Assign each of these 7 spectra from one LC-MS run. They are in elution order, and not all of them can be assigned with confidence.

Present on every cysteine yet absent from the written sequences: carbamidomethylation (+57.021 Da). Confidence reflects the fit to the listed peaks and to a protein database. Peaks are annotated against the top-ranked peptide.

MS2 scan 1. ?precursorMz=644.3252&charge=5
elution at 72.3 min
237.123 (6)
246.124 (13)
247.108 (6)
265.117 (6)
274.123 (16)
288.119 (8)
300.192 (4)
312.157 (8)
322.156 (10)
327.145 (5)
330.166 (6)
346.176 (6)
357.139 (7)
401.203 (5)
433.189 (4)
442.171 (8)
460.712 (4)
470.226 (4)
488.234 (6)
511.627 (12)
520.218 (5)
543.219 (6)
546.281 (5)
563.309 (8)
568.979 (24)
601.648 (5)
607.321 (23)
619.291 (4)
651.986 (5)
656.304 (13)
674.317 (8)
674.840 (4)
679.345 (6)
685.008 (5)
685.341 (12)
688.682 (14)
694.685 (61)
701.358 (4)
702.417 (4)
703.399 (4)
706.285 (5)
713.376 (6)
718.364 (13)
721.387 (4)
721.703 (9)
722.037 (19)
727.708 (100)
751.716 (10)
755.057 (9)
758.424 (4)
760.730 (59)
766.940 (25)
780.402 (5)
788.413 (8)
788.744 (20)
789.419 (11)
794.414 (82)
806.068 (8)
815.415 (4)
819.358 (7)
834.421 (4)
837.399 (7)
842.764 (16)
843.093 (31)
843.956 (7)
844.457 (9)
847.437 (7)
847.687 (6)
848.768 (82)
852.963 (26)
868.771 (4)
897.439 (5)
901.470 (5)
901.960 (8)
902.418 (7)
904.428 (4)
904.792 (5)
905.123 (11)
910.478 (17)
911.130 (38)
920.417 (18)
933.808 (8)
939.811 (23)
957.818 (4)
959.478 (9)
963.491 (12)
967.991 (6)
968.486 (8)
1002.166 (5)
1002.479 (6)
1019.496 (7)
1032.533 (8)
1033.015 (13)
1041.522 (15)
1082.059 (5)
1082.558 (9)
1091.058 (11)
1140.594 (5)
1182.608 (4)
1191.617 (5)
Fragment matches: 721.39 = y6; 702.42 = y11^2; 766.94 = y12^2; 511.63 = y12^3; 852.96 = y14^2; 568.98 = y14^3; 910.48 = y15^2; 607.32 = y15^3; 967.99 = y16^2; 1041.52 = y17^2; 694.69 = y17^3; 1091.06 = y18^2; 727.71 = y18^3; 1140.59 = y19^2; 760.73 = y19^3; 794.41 = y20^3; 848.77 = y21^3; 939.81 = y23^3; 963.49 = y24^3; 330.17 = b3; 401.20 = b4; 488.23 = b5; 674.32 = b6; 758.42 = y12-NH3^2; 843.96 = y14-H2O^2; 844.46 = y14-NH3^2; 901.47 = y15-H2O^2; 901.96 = y15-NH3^2; 959.48 = y16-NH3^2; 1033.02 = y17-NH3^2; 1082.06 = y18-H2O^2; 1182.61 = y20-NH3^2; 312.16 = b3-H2O; 470.23 = b5-H2O; 656.30 = b6-H2O; 920.42 = b8-H2O; 237.12 = int(YT-CO); 247.11 = int(YT-H2O); 265.12 = int(YT); 274.12 = int(LC); 288.12 = int(TDA); 300.19 = int(TVV); 968.49 = y16^2+i; 1082.56 = y18-H2O^2+i
Possible peptides:
1) LTDASWYTVVFDDGDERTLRRTSLCLK, 99%
Order not fixed by the main ion series: L1-D3, G14-D15, R17-R21, T22-K27

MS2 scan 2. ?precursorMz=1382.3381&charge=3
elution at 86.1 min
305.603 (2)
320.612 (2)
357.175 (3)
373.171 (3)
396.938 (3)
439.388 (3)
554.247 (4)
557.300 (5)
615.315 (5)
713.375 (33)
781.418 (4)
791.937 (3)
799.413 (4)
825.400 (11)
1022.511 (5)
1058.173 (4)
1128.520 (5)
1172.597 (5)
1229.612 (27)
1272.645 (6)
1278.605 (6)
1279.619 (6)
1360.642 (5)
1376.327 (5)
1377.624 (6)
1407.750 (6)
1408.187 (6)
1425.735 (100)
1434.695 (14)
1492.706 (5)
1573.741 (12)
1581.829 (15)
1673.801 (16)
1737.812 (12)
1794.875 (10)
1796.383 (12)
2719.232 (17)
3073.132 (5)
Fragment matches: 554.25 = y4; 825.40 = y7; 1172.60 = y10; 1229.61 = y11; 615.32 = y11^2; 1425.74 = y13; 713.38 = y13^2; 1581.83 = y15; 1434.70 = y26^2; 1573.74 = y28^2; 1673.80 = y30^2; 1794.88 = y32^2; 557.30 = b5; 799.41 = b7; 1360.64 = b24^2; 1796.38 = b33^2; 373.17 = y3-H2O; 1407.75 = y13-H2O; 781.42 = b7-H2O; 1376.33 = precursor-H2O^3; 357.18 = int(LNE)
Possible peptides:
1) SLLNEIESIYDERQEQ[+0.9840]ATEENAGVPVGPHLSLAYEDK, 30%
2) SLLNEIESIYDERQ[+0.9840]EQATEENAGVPVGPHLSLAYEDK, 30%
3) SLLNEIESIYDERQEQATEEN[+0.9840]AGVPVGPHLSLAYEDK, 25%

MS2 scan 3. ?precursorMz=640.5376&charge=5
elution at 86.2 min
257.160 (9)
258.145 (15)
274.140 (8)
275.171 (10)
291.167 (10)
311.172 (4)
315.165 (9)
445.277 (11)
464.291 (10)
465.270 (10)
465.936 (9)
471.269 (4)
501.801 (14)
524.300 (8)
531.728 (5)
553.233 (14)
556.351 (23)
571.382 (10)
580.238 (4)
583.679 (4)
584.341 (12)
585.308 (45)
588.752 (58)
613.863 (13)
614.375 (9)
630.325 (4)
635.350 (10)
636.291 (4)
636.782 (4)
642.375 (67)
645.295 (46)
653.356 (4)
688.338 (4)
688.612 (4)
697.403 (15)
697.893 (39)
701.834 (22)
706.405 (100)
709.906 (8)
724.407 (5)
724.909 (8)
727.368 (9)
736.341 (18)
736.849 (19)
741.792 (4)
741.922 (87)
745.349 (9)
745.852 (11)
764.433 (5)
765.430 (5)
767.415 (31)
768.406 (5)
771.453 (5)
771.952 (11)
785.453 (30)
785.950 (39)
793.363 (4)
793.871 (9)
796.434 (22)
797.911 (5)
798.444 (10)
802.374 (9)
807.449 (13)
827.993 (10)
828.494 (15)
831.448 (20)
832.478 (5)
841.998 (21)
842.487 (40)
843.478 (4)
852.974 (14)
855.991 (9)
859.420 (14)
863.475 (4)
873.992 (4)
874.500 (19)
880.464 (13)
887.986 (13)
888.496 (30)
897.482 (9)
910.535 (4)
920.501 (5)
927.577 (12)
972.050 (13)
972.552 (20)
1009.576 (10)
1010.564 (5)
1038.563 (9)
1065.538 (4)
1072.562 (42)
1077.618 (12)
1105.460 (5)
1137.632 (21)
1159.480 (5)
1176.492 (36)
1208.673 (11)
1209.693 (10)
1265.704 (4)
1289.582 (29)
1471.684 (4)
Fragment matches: 275.17 = y2; 445.28 = y4; 927.58 = y9; 464.29 = y9^2; 556.35 = y11^2; 613.86 = y12^2; 642.38 = y13^2; 706.41 = y14^2; 471.27 = y14^3; 741.92 = y15^2; 311.17 = b3; 1105.46 = b9; 553.23 = b9^2; 1176.49 = b10; 588.75 = b10^2; 1289.58 = b11; 645.30 = b11^2; 701.83 = b12^2; 745.35 = b13^2; 802.37 = b14^2; 257.16 = y2-H2O; 258.15 = y2-NH3; 1209.69 = y12-NH3; 697.40 = y14-H2O^2; 697.89 = y14-NH3^2; 1159.48 = b10-NH3; 580.24 = b10-NH3^2; 636.29 = b11-H2O^2; 636.78 = b11-NH3^2; 1471.68 = b13-H2O; 736.34 = b13-H2O^2; 793.36 = b14-H2O^2; 315.17 = int(LSN); 736.85 = b13-H2O^2+i; 745.85 = b13^2+i
Possible peptides:
1) NPVCREMSMALLSNLAQGDALAARAIAVQK, 99%
Order not fixed by the main ion series: N1-V3, C4-M9, A20-L21, A22-I26, A27-V28, Q29-K30

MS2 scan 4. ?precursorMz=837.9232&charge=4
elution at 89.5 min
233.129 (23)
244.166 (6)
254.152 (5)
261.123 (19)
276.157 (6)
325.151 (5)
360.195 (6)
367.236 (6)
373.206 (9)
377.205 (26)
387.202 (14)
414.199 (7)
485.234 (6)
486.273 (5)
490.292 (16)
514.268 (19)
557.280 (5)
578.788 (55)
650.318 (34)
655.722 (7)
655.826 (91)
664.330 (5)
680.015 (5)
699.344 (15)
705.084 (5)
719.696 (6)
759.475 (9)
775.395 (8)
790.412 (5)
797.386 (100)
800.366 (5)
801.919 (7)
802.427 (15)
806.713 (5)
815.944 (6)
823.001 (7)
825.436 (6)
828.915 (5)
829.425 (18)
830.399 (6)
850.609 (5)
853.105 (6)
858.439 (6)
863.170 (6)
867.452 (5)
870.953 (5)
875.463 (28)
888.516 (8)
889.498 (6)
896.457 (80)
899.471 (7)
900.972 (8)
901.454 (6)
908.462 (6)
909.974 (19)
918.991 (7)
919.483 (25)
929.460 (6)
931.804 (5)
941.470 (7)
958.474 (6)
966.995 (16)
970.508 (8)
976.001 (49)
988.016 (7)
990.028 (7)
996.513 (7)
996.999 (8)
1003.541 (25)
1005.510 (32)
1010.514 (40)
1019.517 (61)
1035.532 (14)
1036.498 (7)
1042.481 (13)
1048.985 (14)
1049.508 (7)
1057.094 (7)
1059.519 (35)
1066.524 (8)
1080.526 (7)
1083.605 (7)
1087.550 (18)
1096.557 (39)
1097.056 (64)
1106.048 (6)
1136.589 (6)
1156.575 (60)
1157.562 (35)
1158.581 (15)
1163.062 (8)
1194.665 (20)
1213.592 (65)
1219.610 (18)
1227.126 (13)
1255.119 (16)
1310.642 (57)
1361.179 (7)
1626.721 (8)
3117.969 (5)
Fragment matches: 276.16 = y2; 377.21 = y3; 490.29 = y4; 650.32 = y5; 797.39 = y6; 896.46 = y7; 1059.52 = y8; 1156.58 = y9; 578.79 = y9^2; 1213.59 = y10; 1310.64 = y11; 655.83 = y11^2; 699.34 = y12^2; 759.48 = b7; 888.52 = b8; 1003.54 = b9; 801.92 = b14^2; 875.46 = b15^2; 918.99 = b16^2; 976.00 = b17^2; 1019.52 = b18^2; 680.02 = b18^3; 1096.56 = b20^2; 1042.48 = y8-NH3; 909.97 = b16-H2O^2; 967.00 = b17-H2O^2; 1010.51 = b18-H2O^2; 1087.55 = b20-H2O^2; 233.13 = int(PY-CO); 261.12 = int(PY); 360.20 = int(PYV); 514.27 = int(PGPYV); 802.43 = b14^2+i; 1097.06 = b20^2+i
Possible peptides:
1) KLGISFLEDLTDRNFSNSPGPYVFCITEK as its M+1 isotope, 90%
Order not fixed by the main ion series: K1-L7, L10-N14, E28-K29

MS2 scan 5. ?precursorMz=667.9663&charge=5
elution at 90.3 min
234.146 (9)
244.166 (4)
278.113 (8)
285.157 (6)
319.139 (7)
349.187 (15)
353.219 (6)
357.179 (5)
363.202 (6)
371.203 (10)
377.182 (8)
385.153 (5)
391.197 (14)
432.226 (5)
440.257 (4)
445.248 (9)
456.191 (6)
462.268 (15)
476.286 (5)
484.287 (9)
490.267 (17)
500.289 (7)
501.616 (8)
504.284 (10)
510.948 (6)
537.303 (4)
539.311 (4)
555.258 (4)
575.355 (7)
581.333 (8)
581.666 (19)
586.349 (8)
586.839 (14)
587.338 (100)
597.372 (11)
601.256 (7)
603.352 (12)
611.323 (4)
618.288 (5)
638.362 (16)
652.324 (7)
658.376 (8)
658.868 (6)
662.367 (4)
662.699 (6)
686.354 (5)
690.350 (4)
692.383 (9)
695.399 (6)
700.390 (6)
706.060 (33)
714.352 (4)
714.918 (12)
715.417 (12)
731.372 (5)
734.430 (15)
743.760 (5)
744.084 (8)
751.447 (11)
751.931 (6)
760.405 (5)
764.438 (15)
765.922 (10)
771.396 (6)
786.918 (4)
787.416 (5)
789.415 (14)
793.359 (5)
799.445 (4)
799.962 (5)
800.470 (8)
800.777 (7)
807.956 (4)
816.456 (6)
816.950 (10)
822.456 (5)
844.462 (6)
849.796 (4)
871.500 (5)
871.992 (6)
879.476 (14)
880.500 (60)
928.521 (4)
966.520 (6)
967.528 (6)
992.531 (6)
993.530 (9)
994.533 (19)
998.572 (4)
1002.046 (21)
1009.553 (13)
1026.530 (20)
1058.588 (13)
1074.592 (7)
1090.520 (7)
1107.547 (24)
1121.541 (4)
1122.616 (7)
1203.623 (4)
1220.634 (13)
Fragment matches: 234.15 = y2; 371.20 = y3; 484.29 = y4; 597.37 = y5; 734.43 = y6; 1009.55 = y8; 880.50 = y15^2; 587.34 = y15^3; 966.52 = y17^2; 1002.05 = y18^2; 1058.59 = y19^2; 706.06 = y19^3; 743.76 = y20^3; 800.78 = y22^3; 849.80 = y23^3; 377.18 = b4; 490.27 = b5; 603.35 = b6; 789.42 = b8; 1107.55 = b11; 1220.63 = b12; 992.53 = y8-NH3; 658.38 = y11-NH3^2; 871.50 = y15-H2O^2; 871.99 = y15-NH3^2; 993.53 = y18-NH3^2; 771.40 = b8-H2O; 1090.52 = b11-NH3; 349.19 = a4; 462.27 = a5; 575.36 = a6; 278.11 = int(GGY); 285.16 = int(GNL); 319.14 = int(FGN); 357.18 = int(IAGD); 391.20 = int(GGYI); 432.23 = int(FGNL); 638.36 = int(PRSSPL)
Possible peptides:
1) VGGYILGEFGNLIAGDPRSSPLIQFHLLHSK, 99%
Order not fixed by the main ion series: V1-Y4, G7-E8, G10-N11, G15-D16, P17-I23, Q24-F25, S30-K31

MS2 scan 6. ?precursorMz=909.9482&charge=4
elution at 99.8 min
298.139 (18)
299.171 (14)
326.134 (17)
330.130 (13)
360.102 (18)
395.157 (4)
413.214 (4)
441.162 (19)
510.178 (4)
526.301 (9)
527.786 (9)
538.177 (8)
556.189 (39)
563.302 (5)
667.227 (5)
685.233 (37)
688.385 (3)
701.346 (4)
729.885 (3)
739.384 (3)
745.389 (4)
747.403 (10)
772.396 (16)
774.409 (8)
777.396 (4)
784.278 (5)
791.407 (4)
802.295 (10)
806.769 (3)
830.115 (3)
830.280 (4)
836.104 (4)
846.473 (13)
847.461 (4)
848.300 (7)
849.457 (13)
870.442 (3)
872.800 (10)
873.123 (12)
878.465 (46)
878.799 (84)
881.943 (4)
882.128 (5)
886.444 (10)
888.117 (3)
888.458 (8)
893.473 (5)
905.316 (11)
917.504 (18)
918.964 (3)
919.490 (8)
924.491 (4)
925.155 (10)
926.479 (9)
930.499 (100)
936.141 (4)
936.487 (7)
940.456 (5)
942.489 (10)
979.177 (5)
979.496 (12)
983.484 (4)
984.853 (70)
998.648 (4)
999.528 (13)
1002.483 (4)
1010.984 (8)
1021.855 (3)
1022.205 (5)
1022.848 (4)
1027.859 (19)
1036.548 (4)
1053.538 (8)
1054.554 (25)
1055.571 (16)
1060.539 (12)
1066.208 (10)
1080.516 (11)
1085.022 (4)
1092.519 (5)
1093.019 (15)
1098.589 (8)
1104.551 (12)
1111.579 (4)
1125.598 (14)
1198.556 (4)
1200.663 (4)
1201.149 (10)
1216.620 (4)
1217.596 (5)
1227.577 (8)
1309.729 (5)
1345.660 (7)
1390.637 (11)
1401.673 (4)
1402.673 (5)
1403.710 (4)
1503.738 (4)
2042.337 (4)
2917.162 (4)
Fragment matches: 747.40 = y6; 846.47 = y7; 917.50 = y8; 1054.55 = y9; 527.79 = y9^2; 1125.60 = y10; 563.30 = y10^2; 729.89 = y13^2; 918.96 = y16^2; 745.39 = y20^3; 806.77 = y22^3; 849.46 = y23^3; 878.47 = y24^3; 930.50 = y26^3; 984.85 = y27^3; 1027.86 = y28^3; 1066.21 = y29^3; 1104.55 = y30^3; 326.13 = b3; 441.16 = b4; 556.19 = b5; 685.23 = b6; 848.30 = b7; 905.32 = b8; 1036.55 = y9-H2O; 1200.66 = y22-H2O^2; 1201.15 = y22-NH3^2; 538.18 = b5-H2O; 667.23 = b6-H2O; 830.28 = b7-H2O; 1198.56 = b22-NH3^2; 298.14 = a3; 299.17 = int(GLQ); 330.13 = int(DVD); 360.10 = int(DDE); 878.80 = y24^3+i
Possible peptides:
1) [-17.0265]-QDVDDEYGVSQALARGLQSYYAVAHAVTERVDK, 99%
Order not fixed by the main ion series: Q1-V3, A12-L13, A14-L17, Q18-Y20, Y21-V23, T28-K33

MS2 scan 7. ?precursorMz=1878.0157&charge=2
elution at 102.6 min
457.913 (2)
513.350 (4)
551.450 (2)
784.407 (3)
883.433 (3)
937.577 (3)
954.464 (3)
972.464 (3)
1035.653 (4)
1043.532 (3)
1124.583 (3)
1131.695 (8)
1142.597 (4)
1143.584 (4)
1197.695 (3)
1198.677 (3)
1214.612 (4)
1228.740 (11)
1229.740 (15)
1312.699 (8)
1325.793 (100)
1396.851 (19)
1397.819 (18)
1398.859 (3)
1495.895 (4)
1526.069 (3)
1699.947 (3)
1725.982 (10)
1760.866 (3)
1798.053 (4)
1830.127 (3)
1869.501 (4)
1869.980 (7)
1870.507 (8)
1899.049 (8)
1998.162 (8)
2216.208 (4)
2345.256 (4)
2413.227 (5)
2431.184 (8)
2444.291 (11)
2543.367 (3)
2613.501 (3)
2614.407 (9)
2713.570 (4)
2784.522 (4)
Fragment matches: 513.35 = y4; 937.58 = y8; 1131.70 = y10; 1228.74 = y11; 1325.79 = y12; 1396.85 = y13; 1495.90 = y14; 1725.98 = y16; 972.46 = b13; 1043.53 = b14; 1142.60 = b15; 1312.70 = b17; 883.43 = b12-H2O; 954.46 = b13-H2O; 1124.58 = b15-H2O; 1869.50 = precursor-NH3^2; 1229.74 = y11+i
Possible peptides:
1) GSSGASVAAAAAAAVAVVESMVTATEVAPPPPPVEVPIRK, 90%
Order not fixed by the main ion series: G1-A13, A16-V17, V18-A24, T25-E26, P33-V36, P37-K40

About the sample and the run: The sample was taken from Homo sapiens. His10-SUMO-2 conjugates purified in one step under denaturing conditions, digested, and analysed by label-free LC-MS/MS on a Q Exactive. Conditions of this sample: strain: U2OS; treatment: hydroxyurea; time: 24 h; extract: His10-SUMO-2 conjugate purification (denaturing). Digestion protease: trypsin. Peptides were fragmented with HCD.